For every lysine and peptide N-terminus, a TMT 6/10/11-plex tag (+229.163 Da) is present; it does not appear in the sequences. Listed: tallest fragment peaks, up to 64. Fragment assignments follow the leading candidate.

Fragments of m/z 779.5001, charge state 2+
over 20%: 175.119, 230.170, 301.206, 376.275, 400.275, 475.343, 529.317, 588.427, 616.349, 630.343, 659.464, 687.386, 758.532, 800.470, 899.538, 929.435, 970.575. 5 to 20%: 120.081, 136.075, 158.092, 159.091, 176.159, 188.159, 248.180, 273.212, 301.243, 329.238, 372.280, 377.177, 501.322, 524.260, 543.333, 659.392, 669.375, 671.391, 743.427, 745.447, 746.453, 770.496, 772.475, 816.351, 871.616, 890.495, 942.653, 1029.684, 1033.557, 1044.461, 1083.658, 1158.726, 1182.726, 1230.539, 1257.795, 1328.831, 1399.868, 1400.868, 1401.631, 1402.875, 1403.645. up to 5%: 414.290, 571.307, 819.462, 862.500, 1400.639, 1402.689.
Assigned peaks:
| m/z | ion |
|---|---|
| 376.275 | y1 +K |
| 475.343 | y2 +V |
| 588.427 | y3 +I |
| 659.464 | y4 +A |
| 758.532 | y5 +V |
| 871.616 | y6 +L |
| 942.653 | y7 +A |
| 1029.684 | y8 +S |
| 1158.726 | y9 +E |
| 1257.795 | y10 +V |
| 301.206 | b1 +A |
| 400.275 | b2 +V |
| 529.317 | b3 +E |
| 616.349 | b4 +S |
| 687.386 | b5 +A |
| 800.470 | b6 +L |
| 899.538 | b7 +V |
| 970.575 | b8 +A |
| 1083.658 | b9 +I |
| 1182.726 | b10 +V |
| 669.375 | b5-H2O |
| 273.212 | a1 |
| 372.280 | a2 |
| 501.322 | a3 |
| 659.392 | a5 |
| 772.475 | a6 |
| 770.496 | parent-H2O^2 |
| 230.170 | cleaved tag |
Putative peptide: AVESALVAIVK - 99%
Formula: C66[13C]8H130N14[15N]2O19
Precursor error: -3.3 ppm
Bond coverage: 10 of 10
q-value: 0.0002
Protein match: Ketimine reductase mu-crystallin (Dmel\CG4872, Q8SY58)
Protein positions: 26-36
Organism: Drosophila melanogaster

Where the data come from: Origin (species): Drosophila melanogaster. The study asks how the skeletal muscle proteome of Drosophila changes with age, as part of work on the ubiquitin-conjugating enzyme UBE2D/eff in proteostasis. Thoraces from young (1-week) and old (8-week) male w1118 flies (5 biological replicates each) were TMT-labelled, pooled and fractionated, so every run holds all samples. Conditions of this sample: run type: fraction series; strain: w1118; material: thorax (skeletal muscle), male; mixed conditions: age 1 week and 8 weeks; fraction: 2. The protease here was trypsin. Fragmentation: HCD; instrument: Orbitrap Fusion.